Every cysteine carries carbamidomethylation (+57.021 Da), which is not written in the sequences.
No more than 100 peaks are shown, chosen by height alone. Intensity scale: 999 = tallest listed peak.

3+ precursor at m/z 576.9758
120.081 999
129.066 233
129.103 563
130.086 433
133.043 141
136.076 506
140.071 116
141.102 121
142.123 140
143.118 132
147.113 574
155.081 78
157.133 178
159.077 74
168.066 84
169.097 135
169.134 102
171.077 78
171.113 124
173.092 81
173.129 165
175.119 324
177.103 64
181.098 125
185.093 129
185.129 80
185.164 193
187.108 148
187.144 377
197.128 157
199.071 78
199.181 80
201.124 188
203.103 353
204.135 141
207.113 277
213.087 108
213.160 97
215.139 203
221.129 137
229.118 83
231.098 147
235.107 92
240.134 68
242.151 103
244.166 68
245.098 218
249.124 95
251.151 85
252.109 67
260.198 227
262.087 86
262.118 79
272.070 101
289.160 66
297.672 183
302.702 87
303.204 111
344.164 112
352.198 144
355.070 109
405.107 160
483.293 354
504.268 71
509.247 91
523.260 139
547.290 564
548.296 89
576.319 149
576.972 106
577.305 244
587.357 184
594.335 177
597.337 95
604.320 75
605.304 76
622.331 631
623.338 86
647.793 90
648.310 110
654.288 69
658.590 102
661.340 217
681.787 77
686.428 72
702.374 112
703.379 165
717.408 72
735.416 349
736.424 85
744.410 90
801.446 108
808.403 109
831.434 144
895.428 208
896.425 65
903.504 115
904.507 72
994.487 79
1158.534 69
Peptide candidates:
1. LTHNGVIVSFNPM[Oxidation]VGK, very high, 99%
PTMs: oxidation on M13
Calculated mass: 1727.9029 Da
Mass error: +1.6 ppm
Explained intensity: 48%
Organism: Caenorhabditis elegans
Measured neutral mass: 1727.906 Da
Order not fixed by the main ion series: L1-T2, N4-G5, P12-M13
Fragment ions:
120.081 → immonium F
622.331 → b6
147.113 → y1
547.290 → y5
129.103 → y1-18
130.086 → y1-17
187.144 → a2
483.293 → y5-64
735.416 → b7
661.340 → y6
895.428 → y8
215.139 → b2
594.335 → a6
197.128 → b2-18
187.108 → y2-17
352.198 → b3
831.434 → y8-64
204.135 → y2
523.260 → b5
903.504 → b9-18
344.164 → internal PM[Oxidation]V
303.204 → y3
808.403 → y7
576.972 → precursor^3
597.337 → y6-64
744.410 → y7-64
548.296 → y5 M+1
623.338 → b6 M+1
736.424 → b7 M+1
605.304 → b6-17
604.320 → b6-18
717.408 → b7-18
904.507 → b9-18 M+1
896.425 → y8 M+1

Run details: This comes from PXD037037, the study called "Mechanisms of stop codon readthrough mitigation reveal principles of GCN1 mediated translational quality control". Species in the dataset: Caenorhabditis elegans and Homo sapiens. Proteolytic enzyme: trypsin. MS/MS on Q Exactive HF, fragmentation by HCD.